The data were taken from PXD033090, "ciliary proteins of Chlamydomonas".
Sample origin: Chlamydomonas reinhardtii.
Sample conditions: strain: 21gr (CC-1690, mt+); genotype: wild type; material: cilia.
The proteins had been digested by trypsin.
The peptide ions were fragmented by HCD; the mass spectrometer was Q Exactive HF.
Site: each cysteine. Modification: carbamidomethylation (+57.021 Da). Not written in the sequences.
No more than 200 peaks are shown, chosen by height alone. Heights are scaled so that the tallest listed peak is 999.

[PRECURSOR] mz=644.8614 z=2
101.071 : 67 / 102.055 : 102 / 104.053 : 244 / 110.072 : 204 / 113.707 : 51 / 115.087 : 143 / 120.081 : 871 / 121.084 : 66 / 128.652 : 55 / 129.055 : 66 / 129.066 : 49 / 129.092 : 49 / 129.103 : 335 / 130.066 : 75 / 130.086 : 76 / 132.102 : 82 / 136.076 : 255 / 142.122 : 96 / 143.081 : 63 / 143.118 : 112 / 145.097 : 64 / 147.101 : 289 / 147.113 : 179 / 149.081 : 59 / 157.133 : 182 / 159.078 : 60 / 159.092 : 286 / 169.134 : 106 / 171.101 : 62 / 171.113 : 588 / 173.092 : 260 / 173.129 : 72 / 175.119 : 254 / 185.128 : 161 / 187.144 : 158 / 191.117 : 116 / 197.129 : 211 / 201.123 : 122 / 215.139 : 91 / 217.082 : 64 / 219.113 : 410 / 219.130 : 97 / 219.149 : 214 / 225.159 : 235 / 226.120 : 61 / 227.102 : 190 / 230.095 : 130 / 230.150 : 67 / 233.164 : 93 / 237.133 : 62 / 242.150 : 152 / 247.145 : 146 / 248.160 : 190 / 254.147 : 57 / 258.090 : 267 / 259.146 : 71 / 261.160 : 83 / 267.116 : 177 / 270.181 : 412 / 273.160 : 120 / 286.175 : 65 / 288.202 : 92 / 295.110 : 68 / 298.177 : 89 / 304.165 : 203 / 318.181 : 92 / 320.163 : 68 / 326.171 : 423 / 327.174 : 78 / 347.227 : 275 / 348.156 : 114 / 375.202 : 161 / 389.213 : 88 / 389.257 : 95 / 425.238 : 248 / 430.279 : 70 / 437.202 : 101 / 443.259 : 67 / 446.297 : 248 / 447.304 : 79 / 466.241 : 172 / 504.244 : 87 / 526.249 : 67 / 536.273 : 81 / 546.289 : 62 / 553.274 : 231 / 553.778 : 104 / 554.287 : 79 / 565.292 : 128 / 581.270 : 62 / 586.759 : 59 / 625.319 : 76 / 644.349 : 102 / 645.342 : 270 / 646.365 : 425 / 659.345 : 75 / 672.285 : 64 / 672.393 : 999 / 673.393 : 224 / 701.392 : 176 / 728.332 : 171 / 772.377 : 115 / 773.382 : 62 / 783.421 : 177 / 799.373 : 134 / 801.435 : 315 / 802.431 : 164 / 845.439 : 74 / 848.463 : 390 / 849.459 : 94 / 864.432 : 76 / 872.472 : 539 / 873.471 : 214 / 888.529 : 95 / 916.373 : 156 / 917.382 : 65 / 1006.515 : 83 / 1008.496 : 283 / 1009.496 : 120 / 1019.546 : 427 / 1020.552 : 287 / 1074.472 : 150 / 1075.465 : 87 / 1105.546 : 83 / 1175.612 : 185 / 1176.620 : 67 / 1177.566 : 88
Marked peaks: 102.055: E immonium | 120.081: F immonium | 121.084: F immonium M+1 | 129.103: y1-H2O | 130.086: y1-NH3 | 143.118: a2 | 147.113: y1 | 171.113: b2 | 230.150: y2-H2O | 248.160: y2 | 270.181: b3 | 304.165: int GVF | 318.181: int VFA | 326.171: int PEV | 327.174: int PEV M+1 | 347.227: y3 | 348.156: int FAE | 375.202: int GVFA | 425.238: int PEVV | 446.297: y4 | 447.304: y4 M+1 | 672.393: y6 | 673.393: y6 M+1 | 783.421: y7-H2O | 801.435: y7 | 872.472: y8 | 873.471: y8 M+1 | 1019.546: y9 | 1020.552: y9 M+1
Candidates, best first:
#1 IGVFAEPEVVTK (prob. 99%)
Modifications: none
Theoretical neutral mass: 1287.7075 Da
Matched intensity: 39%
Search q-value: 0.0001
From protein: protein-serine/threonine phosphatase (CHLRE_10g443550v5, A0A2K3DAN5)
Organism: Chlamydomonas reinhardtii
Stretches of unproven order: I1-G2, P7-E8